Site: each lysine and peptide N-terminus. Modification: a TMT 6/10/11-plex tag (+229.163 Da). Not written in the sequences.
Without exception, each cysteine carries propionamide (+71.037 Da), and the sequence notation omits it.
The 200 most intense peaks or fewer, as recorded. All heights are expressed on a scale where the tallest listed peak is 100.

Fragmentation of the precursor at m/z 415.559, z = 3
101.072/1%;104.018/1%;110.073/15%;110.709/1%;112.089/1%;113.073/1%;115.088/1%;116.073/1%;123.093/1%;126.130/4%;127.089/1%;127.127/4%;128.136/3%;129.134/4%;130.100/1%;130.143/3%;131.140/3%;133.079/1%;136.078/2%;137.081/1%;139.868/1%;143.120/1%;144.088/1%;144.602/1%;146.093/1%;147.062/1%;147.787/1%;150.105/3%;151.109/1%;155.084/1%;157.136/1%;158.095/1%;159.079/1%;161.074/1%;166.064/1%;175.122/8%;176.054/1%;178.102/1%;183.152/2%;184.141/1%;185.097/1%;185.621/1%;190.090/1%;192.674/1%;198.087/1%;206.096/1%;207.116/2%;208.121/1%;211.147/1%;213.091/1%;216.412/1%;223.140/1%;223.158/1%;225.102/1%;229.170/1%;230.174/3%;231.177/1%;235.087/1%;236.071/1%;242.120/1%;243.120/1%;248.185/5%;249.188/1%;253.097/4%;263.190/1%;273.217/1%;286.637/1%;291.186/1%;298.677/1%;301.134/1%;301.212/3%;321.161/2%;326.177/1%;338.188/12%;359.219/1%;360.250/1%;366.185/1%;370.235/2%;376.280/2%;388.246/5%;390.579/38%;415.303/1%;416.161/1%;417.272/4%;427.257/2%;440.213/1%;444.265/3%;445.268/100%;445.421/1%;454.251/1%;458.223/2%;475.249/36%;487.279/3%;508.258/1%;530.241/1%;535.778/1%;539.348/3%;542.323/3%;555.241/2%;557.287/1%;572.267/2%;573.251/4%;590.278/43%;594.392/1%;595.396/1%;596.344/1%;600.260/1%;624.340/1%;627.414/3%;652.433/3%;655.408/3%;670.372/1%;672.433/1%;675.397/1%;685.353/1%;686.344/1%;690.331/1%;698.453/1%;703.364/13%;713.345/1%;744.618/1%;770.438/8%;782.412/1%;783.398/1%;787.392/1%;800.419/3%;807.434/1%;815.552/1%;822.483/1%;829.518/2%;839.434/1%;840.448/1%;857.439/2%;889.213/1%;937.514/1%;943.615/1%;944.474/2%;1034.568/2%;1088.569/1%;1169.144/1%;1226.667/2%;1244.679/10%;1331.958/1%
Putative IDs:
1. ASGPIDHYR, 99%
Elemental formula: C52[13C]4H86N15[15N]O16 | Cleavages seen: 8 of 8 | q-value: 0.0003 | From protein: Tenascin-R (Tnr, Q8BYI9) | Measured neutral mass: 1243.655 Da
Ion assignments:
Imm-H 110.073
Imm-R-NH3 112.089
reporter ion 126.130
int GP-CO 127.089
reporter ion 127.127
reporter ion 128.136
reporter ion 129.134
reporter ion 130.143
reporter ion 131.140
Imm-Y 136.078
Imm-Y iso1 137.081
int GP 155.084
y1-NH3 158.095
y1 175.122
int PI-CO 183.152
int PI 211.147
int DH-CO 225.102
whole tag 230.174
whole tag iso1 231.177
int SGP 242.120
int DH 253.097
a1 273.217
y4-H2O^2 286.637
int HY 301.134
b1 301.212
y2-NH3 321.161
int PID 326.177
y2 338.188
a2 360.250
int IDH 366.185
b2-H2O 370.235
b2 388.246
int DHY 416.161
a3 417.272
b3-H2O 427.257
b3 445.268
b7^2 454.251
y3-NH3 458.223
y3 475.249
b4 542.323
y4-H2O 572.267
y4-NH3 573.251
y4 590.278
a5 627.414
b5 655.408
y5-H2O 685.353
y5 703.364
b6 770.438
y6-H2O 782.412
y6-NH3 783.398
y6 800.419
y7-H2O 839.434
y7 857.439
y8 944.474
precursor 1244.679

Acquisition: Sample from Mus musculus. Recorded for this sample: material: brain myelin; mixed conditions: wild type and FA2H knockout at 6, 13 and 17 months. Cleavage enzyme: trypsin. MS instrument: LTQ Orbitrap Velos. The peak lists were processed by MaxQuant, which moves fragments of known charge to their 1+ m/z.